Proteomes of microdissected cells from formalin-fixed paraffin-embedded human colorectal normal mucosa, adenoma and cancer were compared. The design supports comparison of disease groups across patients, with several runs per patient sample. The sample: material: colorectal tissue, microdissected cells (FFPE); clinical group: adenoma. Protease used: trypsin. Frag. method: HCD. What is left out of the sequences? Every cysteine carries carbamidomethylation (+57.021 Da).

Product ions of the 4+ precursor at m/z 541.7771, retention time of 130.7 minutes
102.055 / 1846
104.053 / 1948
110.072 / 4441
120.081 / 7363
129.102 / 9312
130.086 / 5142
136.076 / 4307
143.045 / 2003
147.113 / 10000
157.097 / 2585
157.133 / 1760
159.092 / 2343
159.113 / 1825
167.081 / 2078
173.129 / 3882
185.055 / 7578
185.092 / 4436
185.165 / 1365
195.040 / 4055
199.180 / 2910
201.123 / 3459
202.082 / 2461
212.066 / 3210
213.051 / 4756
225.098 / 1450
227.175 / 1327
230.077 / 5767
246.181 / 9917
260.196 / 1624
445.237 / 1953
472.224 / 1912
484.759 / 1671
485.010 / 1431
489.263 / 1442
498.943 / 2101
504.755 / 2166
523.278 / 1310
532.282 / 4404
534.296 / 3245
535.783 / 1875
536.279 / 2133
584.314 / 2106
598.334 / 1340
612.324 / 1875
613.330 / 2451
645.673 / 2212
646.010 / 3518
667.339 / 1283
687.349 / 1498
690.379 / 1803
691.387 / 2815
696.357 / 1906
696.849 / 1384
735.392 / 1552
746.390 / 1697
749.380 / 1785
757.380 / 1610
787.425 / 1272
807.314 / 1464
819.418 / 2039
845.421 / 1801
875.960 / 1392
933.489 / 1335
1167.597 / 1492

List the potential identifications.
DNPSIFVHSPHALM(+15.99)LQDVK
Match probability: 99%

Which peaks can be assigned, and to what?
M immonium (104.053); H immonium (110.072); F immonium (120.081); y1-H2O (129.102); y1-NH3 (130.086); y1 (147.113); PS-CO internal (157.097); PS-H2O internal (167.081); SI-CO internal (173.129); PS internal (185.092); SI internal (201.123); a2 (202.082); b2-H2O (212.066); b2-NH3 (213.051); HS internal (225.098); b2 (230.077); y2 (246.181); y4 (489.263); y9²⁺ (535.783); y10²⁺ (584.314); y16³⁺ (613.330); y17³⁺ (645.673); y17³⁺+i (646.010); y12-H2O²⁺ (687.349); y12²⁺ (696.357); y6 (749.380); y14-CH4SO²⁺ (787.425); y14²⁺ (819.418); y15²⁺ (875.960); y8 (933.489); y10 (1167.597)

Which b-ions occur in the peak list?
b2.

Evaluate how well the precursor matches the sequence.
Error +0.5 ppm vs. calculated m/z 541.7768.

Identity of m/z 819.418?
The ion observed at m/z 819.418 is y14²⁺. It represents the last 14 residues (FVHSPHALMLQDVK), charge 2+.

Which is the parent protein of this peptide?
Lipopolysaccharide-responsive and beige-like anchor protein (LRBA, P50851), residues 438 to 456.